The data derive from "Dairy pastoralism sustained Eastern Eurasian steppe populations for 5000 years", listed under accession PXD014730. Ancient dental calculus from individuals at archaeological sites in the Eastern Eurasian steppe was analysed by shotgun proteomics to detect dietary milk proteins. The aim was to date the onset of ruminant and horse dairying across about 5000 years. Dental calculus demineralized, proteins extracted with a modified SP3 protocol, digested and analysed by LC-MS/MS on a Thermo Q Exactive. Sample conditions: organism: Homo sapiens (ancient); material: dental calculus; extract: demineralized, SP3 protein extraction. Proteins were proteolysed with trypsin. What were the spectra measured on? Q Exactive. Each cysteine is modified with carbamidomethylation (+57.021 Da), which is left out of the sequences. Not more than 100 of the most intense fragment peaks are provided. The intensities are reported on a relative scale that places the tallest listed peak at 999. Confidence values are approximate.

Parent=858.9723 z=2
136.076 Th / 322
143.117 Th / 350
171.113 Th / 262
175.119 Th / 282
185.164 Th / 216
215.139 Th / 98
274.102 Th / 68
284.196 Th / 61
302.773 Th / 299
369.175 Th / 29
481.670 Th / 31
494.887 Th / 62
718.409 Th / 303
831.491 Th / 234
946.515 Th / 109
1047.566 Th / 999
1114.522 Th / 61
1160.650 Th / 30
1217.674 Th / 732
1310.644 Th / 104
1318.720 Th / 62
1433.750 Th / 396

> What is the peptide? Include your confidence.
GLLDTGITN(deam)ISTELLR, 99%

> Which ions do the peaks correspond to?
175.119 y1, 718.409 y6, 831.491 y7, 946.515 y8, 1047.566 y9, 1160.650 y10, 1217.674 y11, 1318.720 y12, 1433.750 y13, 171.113 b2, 284.196 b3, 143.117 a2, 215.139 IT internal, 274.102 DTG internal

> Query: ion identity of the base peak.
The peak at m/z 1047.566 is y9: the last 9 residues (TNISTELLR), charge 1+.